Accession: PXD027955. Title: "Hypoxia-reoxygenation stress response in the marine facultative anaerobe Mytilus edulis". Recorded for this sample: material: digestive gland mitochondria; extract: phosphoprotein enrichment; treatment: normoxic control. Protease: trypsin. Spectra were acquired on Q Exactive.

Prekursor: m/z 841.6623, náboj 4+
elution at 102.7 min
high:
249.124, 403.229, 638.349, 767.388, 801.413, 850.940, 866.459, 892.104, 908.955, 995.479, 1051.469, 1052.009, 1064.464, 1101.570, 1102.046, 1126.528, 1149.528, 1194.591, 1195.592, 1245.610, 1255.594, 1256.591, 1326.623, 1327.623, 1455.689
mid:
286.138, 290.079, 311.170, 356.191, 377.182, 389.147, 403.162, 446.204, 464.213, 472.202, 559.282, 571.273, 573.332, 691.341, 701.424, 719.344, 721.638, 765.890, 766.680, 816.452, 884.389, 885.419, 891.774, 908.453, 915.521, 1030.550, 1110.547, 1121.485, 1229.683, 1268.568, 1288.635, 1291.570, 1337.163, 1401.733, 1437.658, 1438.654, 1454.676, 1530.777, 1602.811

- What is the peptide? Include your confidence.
  TFQSINPSTGEVIC[+71.0371]DVAEGDKADVDKAVNAAK, fairly confident

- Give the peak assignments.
  249.12 → b2
286.14 → internal-PST
290.08 → internal-C[+71.0371]D
356.19 → internal-AVNA
377.18 → b3
389.15 → internal-C[+71.0371]DV
403.16 → internal-IC[+71.0371]D
403.23 → y4
446.20 → b4-H2O
464.21 → b4
472.20 → internal-PSTGE
559.28 → b5-H2O
571.27 → internal-PSTGEV
573.33 → y6
691.34 → b6
701.42 → y7
765.89 → y15²⁺
801.41 → y16²⁺
816.45 → y8
850.94 → y17²⁺
891.77 → y26³⁺
892.10 → y26³⁺ M+1
908.45 → y18²⁺
915.52 → y9
995.48 → y19²⁺
1030.55 → y10
1052.01 → y20²⁺
1101.57 → y11
1194.59 → y23²⁺
1229.68 → y12
1288.64 → y25²⁺
1337.16 → y26²⁺
1401.73 → y14
1530.78 → y15